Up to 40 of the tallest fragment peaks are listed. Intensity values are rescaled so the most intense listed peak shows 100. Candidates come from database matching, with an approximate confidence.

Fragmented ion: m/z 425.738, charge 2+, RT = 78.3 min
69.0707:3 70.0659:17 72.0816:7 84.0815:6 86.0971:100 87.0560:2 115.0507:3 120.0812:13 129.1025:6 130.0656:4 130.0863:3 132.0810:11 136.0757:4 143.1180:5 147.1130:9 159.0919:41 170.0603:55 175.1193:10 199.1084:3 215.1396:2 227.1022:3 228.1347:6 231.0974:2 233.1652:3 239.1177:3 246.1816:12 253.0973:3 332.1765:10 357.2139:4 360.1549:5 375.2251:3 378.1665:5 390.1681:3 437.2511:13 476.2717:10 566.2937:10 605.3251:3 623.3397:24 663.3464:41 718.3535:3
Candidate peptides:
1) GGIFTEVK (confidence 0.99)
Calculated mass: 849.4596 Da
Share of listed intensity explained: 48%
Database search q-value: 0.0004
Organism: Saccharomyces cerevisiae
Precursor neutral mass: 849.461 Da
Order not fixed by the main ion series: none
Peak annotations:
147.1130,y1
246.1816,y2
375.2251,y3
476.2717,y4
623.3397,y5
115.0507,b2
228.1347,b3
129.1025,y1-H2O
130.0863,y1-NH3
357.2139,y3-H2O
605.3251,y5-H2O
87.0560,a2
231.0974,TE internal
360.1549,FTE-H2O internal
378.1665,FTE internal
72.0816,V immonium
84.0815,K-NH3 immonium
86.0971,L/I immonium
120.0812,F immonium

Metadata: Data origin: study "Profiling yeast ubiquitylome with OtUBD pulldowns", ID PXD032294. Taxonomy: Saccharomyces cerevisiae. Sample conditions: material: whole cell lysate, affinity pulldown eluate; medium: YPD; time: mid-exponential phase. Peptides were produced with trypsin as the protease. The mass spectrometer was Q Exactive.